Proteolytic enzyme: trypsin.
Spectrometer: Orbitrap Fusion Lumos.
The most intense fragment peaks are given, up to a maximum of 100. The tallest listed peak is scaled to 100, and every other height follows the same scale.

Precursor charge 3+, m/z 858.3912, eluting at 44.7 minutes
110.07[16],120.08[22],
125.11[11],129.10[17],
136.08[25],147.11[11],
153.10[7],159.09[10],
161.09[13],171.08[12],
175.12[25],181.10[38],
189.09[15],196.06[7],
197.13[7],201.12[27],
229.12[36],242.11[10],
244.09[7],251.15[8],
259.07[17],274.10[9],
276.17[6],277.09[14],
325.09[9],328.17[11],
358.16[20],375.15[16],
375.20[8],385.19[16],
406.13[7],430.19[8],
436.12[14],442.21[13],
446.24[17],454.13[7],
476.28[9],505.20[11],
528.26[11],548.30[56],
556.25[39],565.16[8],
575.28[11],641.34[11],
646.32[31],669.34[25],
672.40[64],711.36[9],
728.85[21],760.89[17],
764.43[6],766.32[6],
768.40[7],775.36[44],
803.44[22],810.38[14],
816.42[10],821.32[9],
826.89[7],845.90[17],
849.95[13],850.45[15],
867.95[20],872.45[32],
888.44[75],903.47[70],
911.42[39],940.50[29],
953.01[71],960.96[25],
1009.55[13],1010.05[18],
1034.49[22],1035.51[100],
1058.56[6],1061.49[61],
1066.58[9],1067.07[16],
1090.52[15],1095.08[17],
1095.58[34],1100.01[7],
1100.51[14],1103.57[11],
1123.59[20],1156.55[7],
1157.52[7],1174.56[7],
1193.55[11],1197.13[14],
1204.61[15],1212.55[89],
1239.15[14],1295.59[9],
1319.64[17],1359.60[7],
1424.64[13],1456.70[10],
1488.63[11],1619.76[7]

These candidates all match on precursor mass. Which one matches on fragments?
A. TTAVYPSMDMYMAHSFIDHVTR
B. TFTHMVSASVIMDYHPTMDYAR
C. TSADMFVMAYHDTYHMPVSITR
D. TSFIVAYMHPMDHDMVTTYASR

C

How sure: 99%
Matched peaks: 672.40 y6+, 911.42 y15++, 940.50 y8+, 960.96 y16++, 136.08 Imm-Y, 175.12 y1+, 803.44 y7+, 120.08 Imm-F, 1034.49 y17++, 728.85 y12++, 1319.64 y11+, 845.90 y14++, 110.07 Imm-H, 375.15 b4+, 189.09 b2+, 1204.61 y10+, 810.38 y13++, 1100.51 y18++ isotope, 161.09 a2+, 171.08 b2-H2O+, 1103.57 y9+, 328.17 int. MPV, 242.11 b3-H2O+, 1456.70 y12+, 274.10 int. SAD, 476.28 y4+, 1100.01 y18++, 1619.76 y13+, 1157.52 y19++, 276.17 y2+